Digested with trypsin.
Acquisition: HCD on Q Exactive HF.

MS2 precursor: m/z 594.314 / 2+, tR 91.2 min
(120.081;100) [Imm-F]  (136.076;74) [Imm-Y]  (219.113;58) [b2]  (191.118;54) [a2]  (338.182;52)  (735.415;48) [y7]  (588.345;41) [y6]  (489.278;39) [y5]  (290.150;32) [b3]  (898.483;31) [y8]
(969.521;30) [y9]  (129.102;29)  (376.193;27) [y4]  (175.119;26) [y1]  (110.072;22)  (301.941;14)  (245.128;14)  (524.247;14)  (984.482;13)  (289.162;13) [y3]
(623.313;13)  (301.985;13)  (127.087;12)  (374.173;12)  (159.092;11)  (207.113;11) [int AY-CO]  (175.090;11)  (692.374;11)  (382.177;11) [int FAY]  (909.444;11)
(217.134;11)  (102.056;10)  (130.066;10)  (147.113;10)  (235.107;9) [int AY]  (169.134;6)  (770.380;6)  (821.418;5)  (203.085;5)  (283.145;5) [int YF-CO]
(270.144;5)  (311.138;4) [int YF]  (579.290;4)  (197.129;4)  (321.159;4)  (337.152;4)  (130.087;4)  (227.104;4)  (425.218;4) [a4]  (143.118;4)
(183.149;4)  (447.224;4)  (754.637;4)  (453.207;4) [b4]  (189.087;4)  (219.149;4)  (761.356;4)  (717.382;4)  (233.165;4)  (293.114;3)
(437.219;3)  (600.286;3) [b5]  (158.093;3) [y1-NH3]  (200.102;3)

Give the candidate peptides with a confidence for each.
#1 AFAYFVLSGGR (prob. 99%)

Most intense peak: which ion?
For m/z 120.081, the assignment is Imm-F: the immonium ion of phenylalanine.

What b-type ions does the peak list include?
b2, b3, b4 and b5.